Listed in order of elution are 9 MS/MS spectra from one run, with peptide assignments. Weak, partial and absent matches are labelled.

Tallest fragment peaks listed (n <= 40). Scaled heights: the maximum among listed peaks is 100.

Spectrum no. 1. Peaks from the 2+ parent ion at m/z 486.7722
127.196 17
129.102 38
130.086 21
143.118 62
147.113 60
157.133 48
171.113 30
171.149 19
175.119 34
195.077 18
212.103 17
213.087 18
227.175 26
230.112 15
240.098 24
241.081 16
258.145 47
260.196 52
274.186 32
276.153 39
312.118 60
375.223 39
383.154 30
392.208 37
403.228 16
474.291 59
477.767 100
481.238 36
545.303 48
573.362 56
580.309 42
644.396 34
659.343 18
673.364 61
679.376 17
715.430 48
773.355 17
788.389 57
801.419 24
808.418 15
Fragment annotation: 143.118 = a2+; 673.364 = y6+; 545.303 = y5+; 392.208 = y7-H2O++; 481.238 = b5-NH3+; 175.119 = y1+; 274.186 = y2+; 171.113 = b2+; 801.419 = y7+; 403.228 = y3+
Possible sequences:
  GLQQAAEVR at M+1	0.95
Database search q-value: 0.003

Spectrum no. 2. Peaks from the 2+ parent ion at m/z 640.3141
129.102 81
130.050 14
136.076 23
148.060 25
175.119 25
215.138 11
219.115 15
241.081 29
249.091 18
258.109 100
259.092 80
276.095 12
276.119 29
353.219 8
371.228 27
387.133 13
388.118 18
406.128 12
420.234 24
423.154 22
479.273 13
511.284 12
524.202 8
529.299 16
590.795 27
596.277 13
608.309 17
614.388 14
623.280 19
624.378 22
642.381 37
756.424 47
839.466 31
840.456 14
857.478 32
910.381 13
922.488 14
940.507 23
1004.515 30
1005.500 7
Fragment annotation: 258.109 = y2-H2O+; 259.092 = y2-NH3+; 756.424 = b7+; 642.381 = b6+; 857.478 = b8+; 839.466 = b8-H2O+; 1004.515 = b9+; 276.119 = y2+; 371.228 = b3+; 148.060 = y1+; 420.234 = b8-H2O++; 940.507 = b9-CH4SO+; 423.154 = y3+; 249.091 = internal TM[Oxidation]; 529.299 = b5+; 130.050 = y1-H2O+; 614.388 = a6+; 511.284 = b5-H2O+; 406.128 = y3-NH3+; 215.138 = internal TI; 353.219 = b3-H2O+; 524.202 = y4+
Possible sequences:
  KLEGTINTM[Oxidation]QE	0.99
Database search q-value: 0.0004

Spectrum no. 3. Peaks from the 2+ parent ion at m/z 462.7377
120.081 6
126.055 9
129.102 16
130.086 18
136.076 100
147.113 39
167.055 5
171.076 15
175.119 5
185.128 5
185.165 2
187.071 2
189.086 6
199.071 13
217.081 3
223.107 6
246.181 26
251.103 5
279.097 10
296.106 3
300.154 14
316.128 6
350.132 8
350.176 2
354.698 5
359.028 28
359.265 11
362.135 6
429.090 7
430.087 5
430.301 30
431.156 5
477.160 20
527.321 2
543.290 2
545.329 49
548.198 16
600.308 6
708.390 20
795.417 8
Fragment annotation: 136.076 = immonium Y; 545.329 = y5+; 147.113 = y1+; 430.301 = y4+; 246.181 = y2+; 477.160 = b4-H2O+; 708.390 = y6+; 130.086 = y1-NH3+; 548.198 = b5-H2O+; 129.102 = y1-H2O+; 300.154 = internal DAL; 199.071 = b2-H2O+; 359.265 = y3+; 279.097 = internal YD; 350.132 = internal YDA; 795.417 = y7+; 189.086 = a2+; 223.107 = internal SY-CO; 362.135 = b3-H2O+; 185.128 = internal AL; 354.698 = y6++; 251.103 = internal SY; 217.081 = b2+; 187.071 = internal DA; 527.321 = y5-H2O+
Possible sequences:
  ESYDALVK	0.99
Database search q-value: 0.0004

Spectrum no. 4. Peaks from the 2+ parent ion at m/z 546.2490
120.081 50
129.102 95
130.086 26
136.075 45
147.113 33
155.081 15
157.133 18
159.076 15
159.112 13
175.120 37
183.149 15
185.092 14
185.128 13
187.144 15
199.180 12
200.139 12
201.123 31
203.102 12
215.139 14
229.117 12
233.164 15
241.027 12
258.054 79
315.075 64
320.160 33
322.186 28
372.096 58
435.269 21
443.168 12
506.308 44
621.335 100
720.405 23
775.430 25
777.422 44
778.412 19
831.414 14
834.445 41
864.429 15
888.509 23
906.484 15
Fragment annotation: 621.335 = y5+; 258.054 = b2+; 315.075 = b3+; 372.096 = b4+; 120.081 = immonium F; 777.422 = y7+; 506.308 = y4+; 834.445 = y8+; 175.120 = y1+; 322.186 = y2+; 720.405 = y6+; 435.269 = y3+; 157.133 = internal AI-CO; 185.128 = internal AI; 241.027 = b2-NH3+
Possible sequences:
  C[Carbamidomethyl]N[Ammonia-loss]GGVDAIFR	0.90
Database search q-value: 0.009

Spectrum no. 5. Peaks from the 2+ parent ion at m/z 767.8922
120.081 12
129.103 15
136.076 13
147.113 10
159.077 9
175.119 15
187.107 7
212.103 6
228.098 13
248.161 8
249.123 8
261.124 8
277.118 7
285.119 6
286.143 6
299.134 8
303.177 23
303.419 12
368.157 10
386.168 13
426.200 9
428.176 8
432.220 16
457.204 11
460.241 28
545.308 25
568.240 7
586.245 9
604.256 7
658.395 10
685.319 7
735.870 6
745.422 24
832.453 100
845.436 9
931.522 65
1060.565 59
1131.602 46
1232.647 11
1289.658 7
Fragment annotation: 832.453 = y7+; 931.522 = y8+; 1060.565 = y9+; 1131.602 = y10+; 545.308 = y4+; 745.422 = y6+; 303.177 = y2+; 432.220 = y3+; 175.119 = y1+; 386.168 = b5-H2O+; 228.098 = b3-H2O+; 457.204 = b6-H2O+; 1232.647 = y11+; 658.395 = y5+; 159.077 = b2+; 586.245 = b7-H2O+; 187.107 = internal VS; 604.256 = b7+; 685.319 = b8-H2O+; 285.119 = b4-H2O+
Possible sequences:
  ASSGTAEVSSILEQR	0.99
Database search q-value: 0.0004

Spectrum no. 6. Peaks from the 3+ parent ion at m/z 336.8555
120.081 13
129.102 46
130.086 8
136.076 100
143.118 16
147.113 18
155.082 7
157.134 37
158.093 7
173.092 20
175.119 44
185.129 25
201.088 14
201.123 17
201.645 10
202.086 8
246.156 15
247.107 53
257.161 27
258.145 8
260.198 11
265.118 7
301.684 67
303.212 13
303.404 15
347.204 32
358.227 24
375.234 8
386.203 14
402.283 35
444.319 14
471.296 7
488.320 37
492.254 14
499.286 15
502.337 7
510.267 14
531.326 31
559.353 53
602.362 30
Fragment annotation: 136.076 = immonium Y; 301.684 = y5++; 175.119 = y1+; 157.134 = internal LA-CO; 402.283 = y3+; 531.326 = y4+; 602.362 = y5+; 257.161 = y4-H2O++; 185.129 = internal LA; 358.227 = y6++; 173.092 = internal AE-CO; 201.088 = internal AE; 303.212 = y2+; 201.645 = y3++; 158.093 = y1-NH3+; 265.118 = a2+
Possible sequences:
  EYLAEVKR at M+1	0.99
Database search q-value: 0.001

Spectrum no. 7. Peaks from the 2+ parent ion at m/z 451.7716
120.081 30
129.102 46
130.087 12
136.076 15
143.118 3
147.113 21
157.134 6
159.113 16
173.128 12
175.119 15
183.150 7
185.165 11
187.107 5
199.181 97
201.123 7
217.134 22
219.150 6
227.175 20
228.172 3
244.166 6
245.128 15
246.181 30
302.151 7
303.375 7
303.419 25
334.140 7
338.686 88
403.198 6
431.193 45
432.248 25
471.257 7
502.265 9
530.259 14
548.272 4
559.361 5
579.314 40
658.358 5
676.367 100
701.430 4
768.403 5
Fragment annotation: 676.367 = y5+; 338.686 = y5++; 129.102 = y1-H2O+; 579.314 = y4+; 120.081 = immonium F; 147.113 = y1+; 130.087 = y1-NH3+; 658.358 = y5-H2O+
Possible sequences:
  KPPERFK at M+1	0.60

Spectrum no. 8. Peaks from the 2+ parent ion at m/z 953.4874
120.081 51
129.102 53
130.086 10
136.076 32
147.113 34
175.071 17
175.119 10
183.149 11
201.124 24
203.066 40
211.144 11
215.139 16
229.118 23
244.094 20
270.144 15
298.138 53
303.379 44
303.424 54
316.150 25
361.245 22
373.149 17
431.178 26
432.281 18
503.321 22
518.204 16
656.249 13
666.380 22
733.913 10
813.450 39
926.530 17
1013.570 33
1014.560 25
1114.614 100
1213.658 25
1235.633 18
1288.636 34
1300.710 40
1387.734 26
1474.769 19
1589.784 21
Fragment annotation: 1114.614 = y10+; 129.102 = y1-H2O+; 298.138 = b3-H2O+; 120.081 = immonium F; 1300.710 = y12+; 203.066 = b2+; 813.450 = y7+; 147.113 = y1+; 1013.570 = y9+; 136.076 = immonium Y; 1387.734 = y13+; 431.178 = b4+; 316.150 = b3+; 201.124 = internal SI; 229.118 = internal ID; 503.321 = y5+; 361.245 = y3+; 666.380 = y6+; 1589.784 = y15+; 1474.769 = y14+; 432.281 = y4+; 175.071 = a2+; 926.530 = y8+; 518.204 = b5+; 215.139 = internal TI; 130.086 = y1-NH3+
Possible sequences:
  DSIDSSSVTSIFYAATIK at M+1	0.99
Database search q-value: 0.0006

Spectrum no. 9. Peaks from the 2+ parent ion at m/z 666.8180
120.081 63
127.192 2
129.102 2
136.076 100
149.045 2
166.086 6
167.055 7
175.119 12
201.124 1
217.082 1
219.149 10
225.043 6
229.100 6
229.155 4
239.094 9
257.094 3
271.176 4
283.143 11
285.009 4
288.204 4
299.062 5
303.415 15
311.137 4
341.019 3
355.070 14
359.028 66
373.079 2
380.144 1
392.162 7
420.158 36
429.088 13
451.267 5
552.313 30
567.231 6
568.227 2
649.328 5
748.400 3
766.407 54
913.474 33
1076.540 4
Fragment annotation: 136.076 = immonium Y; 120.081 = immonium F; 766.407 = y6+; 420.158 = b3+; 913.474 = y7+; 552.313 = y4+; 175.119 = y1+; 283.143 = internal YF-CO; 392.162 = a3+; 567.231 = b4+; 229.100 = a2+; 451.267 = y3+; 649.328 = y5-H2O+; 311.137 = internal YF; 1076.540 = y8+; 288.204 = y2+; 271.176 = y2-NH3+; 257.094 = b2+; 748.400 = y6-H2O+; 380.144 = internal DTY; 217.082 = internal DT
Possible sequences:
  C[Pyro-carbamidomethyl]LYFVDTYIR	0.75

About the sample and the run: Enzyme: trypsin. These are HCD spectra.